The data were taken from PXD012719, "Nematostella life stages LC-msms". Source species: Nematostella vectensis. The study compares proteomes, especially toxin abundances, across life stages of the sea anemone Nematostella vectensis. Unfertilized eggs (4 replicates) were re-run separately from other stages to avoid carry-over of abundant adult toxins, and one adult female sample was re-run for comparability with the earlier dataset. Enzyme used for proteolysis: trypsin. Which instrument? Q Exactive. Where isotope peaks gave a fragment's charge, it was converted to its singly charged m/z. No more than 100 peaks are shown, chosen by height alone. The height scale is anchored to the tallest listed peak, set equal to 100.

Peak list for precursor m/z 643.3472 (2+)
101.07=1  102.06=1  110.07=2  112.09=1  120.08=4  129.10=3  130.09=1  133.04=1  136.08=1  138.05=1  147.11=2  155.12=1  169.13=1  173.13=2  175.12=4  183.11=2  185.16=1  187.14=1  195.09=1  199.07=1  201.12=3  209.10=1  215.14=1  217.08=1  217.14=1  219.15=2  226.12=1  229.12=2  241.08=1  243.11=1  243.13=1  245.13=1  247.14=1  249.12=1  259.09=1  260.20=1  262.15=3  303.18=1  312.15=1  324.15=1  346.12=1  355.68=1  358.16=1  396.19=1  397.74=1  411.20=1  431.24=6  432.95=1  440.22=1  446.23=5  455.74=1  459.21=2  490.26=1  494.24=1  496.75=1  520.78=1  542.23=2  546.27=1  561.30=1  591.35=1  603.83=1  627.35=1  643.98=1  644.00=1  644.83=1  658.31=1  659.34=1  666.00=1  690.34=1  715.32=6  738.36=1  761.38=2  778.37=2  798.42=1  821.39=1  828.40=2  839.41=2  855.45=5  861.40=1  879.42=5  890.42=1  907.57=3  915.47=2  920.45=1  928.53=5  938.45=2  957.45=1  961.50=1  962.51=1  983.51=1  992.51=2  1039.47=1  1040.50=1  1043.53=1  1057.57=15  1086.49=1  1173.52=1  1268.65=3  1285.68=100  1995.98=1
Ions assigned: 101.07 is imm. Q, 102.06 is imm. E, 112.09 is imm. R-NH3, 175.12 is y1, 201.12 is a2, 229.12 is b2, 303.18 is y2, 358.16 is b3, 431.24 is y3, 520.78 is y8-NH3 2+, 546.27 is y4, 627.35 is b5, 659.34 is y5, 798.42 is y6-NH3, 855.45 is b7, 928.53 is y7, 983.51 is b8, 1057.57 is y8, 1285.68 is prec
Best match: LDELRLDQQR (90%)
Theoretical neutral mass: 1284.6786 Da
From protein: FERM domain-containing protein (NEMVEDRAFT_v1g247943, A7SXF9)
Measured neutral mass: 1284.680 Da
Order not fixed by the main ion series: L1-D2, L4-R5